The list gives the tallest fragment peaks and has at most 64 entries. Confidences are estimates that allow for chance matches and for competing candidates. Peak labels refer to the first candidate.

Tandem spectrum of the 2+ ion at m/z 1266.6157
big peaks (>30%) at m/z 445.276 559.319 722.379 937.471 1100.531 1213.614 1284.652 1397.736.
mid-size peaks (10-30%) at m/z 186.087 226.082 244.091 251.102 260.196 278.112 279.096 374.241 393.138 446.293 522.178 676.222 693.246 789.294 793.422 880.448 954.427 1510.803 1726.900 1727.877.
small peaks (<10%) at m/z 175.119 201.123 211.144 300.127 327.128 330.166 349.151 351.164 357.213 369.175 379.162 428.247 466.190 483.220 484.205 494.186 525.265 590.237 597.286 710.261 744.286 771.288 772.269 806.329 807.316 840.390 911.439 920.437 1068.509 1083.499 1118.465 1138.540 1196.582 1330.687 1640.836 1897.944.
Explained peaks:
mz,ion
260.196,y2 +IK
374.241,y3 +N
445.276,y4 +A
559.319,y5 +N
722.379,y6 +Y
793.422,y7 +A
880.448,y8 +S
937.471,y9 +G
1100.531,y10 +Y
1213.614,y11 +L
1284.652,y12 +A
1397.736,y13 +L
1726.900,y16 +SEL
279.096,b2 +DY
393.138,b3 +N
522.178,b4 +E
693.246,b6 +NG
806.329,b7 +L
357.213,y3-NH3
428.247,y4-NH3
920.437,y9-NH3
1083.499,y10-NH3
1196.582,y11-NH3
676.222,b6-NH3
789.294,b7-NH3
1118.465,b10-NH3
251.102,a2
494.186,a4
186.087,internal-NA
201.123,internal-LS
226.082,internal-NE-H2O
244.091,internal-NE
278.112,internal-YN
300.127,internal-NAN
330.166,internal-LSE
349.151,internal-AYN
379.162,internal-YGSA
Best hit: DYNENGLSELLALYGSAYNANIK
ID confidence: 99%
Modifications: none | Chemical formula: C112H170N28O39 | Matched intensity: 80% | Backbone bonds with an ion: 17 of 22 | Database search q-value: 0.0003 | Observed mass: 2531.217 Da | Order taken from the database: D1-Y2, N5-G6, S8-L10, I22-K23

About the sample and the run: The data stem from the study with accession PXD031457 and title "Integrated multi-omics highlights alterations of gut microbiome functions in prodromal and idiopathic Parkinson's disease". Recorded for this sample: organism: human gut metagenome; material: feces. Enzyme used for proteolysis: trypsin. The data come from Q Exactive HF.